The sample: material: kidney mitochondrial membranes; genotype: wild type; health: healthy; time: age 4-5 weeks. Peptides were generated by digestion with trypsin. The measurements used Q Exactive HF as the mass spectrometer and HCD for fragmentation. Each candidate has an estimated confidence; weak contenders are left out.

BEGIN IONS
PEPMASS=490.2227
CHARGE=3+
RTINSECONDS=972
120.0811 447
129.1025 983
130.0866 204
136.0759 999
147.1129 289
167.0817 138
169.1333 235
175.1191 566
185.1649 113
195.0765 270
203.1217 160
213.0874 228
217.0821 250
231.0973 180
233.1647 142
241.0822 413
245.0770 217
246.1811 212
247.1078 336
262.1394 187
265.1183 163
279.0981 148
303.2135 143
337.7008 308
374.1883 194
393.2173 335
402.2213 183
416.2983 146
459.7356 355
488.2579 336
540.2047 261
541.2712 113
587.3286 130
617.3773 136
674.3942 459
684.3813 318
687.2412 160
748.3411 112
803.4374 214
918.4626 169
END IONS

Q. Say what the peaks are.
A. immonium Y 136.0759; y1 175.1191; y6 674.3942; b2-H2O 241.0822; y8++ 459.7356; y7-H2O++ 393.2173; y6++ 337.7008; internal DE-CO 217.0821; internal DE 245.0770; y7 803.4374; y7++ 402.2213; a2 231.0973; y8 918.4626; internal YD 279.0981; y3 416.2983; y2 303.2135; y5 617.3773; y9++ 541.2712

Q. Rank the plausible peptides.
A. {"EEEYDEGSNLKR": "99%"}

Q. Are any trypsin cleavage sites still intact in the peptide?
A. Uncut after K11; total 1.

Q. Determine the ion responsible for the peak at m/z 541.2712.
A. Peak at m/z 541.2712, assigned y9++: the last 9 residues (YDEGSNLKR), charge 2+.